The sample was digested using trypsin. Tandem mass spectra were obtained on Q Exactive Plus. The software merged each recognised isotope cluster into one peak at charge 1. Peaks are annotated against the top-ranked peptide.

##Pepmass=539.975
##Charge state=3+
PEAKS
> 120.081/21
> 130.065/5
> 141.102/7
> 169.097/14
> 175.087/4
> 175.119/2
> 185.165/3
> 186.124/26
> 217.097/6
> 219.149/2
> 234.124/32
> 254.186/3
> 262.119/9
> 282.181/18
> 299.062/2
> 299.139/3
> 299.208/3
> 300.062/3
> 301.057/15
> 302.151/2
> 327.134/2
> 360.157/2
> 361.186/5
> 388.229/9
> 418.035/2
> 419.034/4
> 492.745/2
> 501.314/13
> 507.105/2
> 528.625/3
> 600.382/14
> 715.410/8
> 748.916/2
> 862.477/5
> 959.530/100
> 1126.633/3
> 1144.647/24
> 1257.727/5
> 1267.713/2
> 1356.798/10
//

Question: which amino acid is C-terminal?
R = arginine.

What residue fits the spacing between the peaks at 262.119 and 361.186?
The gap is 99.067, which matches valine (V), residue mass 99.068.

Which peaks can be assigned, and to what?
y1 (175.12), y3 (388.23), y4 (501.31), y5 (600.38), y6 (715.41), y7 (862.48), y8 (959.53), y9 (1144.65), y10 (1257.73), y11 (1356.80), b2 (262.12), b3 (361.19), y9-H2O (1126.63), a2 (234.12), int LK[Carbamidomethyl] (299.21), int PFD (360.16), imm F (120.08)

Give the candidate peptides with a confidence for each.
NFVLK[Carbamidomethyl]PFDVINVR (90%)